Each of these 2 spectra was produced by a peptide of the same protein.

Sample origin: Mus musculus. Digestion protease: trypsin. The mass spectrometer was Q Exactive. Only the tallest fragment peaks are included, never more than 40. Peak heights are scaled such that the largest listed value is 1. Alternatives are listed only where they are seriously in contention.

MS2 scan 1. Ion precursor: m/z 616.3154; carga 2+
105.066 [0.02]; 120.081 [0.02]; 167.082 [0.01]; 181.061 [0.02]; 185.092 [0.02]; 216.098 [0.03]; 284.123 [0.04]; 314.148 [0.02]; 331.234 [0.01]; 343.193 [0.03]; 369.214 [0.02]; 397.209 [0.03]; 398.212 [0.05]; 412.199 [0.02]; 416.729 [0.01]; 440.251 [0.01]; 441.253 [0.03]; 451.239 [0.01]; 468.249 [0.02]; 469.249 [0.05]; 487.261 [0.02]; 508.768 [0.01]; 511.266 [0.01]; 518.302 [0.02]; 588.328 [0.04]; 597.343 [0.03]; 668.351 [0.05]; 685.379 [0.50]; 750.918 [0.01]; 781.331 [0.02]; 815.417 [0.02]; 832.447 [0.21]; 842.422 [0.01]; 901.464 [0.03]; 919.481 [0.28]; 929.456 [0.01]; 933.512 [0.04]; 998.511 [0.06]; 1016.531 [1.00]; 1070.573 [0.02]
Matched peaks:
* 120.081 = immonium F
* 167.082 = int. PS-H2O
* 185.092 = int. PS
* 216.098 = b2
* 343.193 = y5^2+
* 412.199 = int. PWQ
* 416.729 = y6^2+
* 451.239 = y7-H2O^2+
* 508.768 = y8^2+
* 511.266 = int. PWQV
* 588.328 = y4
* 668.351 = y5-NH3
* 685.379 = y5
* 815.417 = y6-NH3
* 832.447 = y6
* 901.464 = y7-H2O
* 919.481 = y7
* 1016.531 = y8
Peptide call: SQPSFPWQVR
Confidence: 0.99

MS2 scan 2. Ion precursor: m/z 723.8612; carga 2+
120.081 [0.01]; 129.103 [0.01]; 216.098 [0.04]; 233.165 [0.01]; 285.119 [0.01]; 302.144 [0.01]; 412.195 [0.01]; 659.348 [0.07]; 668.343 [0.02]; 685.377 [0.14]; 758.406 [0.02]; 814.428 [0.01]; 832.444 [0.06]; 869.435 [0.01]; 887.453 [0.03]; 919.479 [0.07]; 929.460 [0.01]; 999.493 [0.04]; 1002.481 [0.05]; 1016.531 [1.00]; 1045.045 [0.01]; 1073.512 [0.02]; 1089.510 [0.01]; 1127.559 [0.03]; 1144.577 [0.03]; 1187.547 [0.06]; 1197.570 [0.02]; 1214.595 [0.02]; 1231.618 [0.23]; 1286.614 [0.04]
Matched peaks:
* 120.081 = immonium F
* 216.098 = b2
* 285.119 = b3-H2O
* 412.195 = int. PWQ
* 668.343 = y5-NH3
* 685.377 = y5
* 832.444 = y6
* 919.479 = y7
* 999.493 = y8-NH3
* 1016.531 = y8
* 1127.559 = y9-NH3
* 1144.577 = y9
* 1214.595 = y10-NH3
* 1231.618 = y10
Peptide call: SQSQPSFPWQVR
Confidence: 0.99

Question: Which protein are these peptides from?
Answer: Vitamin K-dependent protein Z (Proz, Q9CQW3).

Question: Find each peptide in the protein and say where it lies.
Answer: SQSQPSFPWQVR (187-198), SQPSFPWQVR (189-198).

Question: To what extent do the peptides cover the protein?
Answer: The peptides include 12 of the 399 residues of the protein (3%).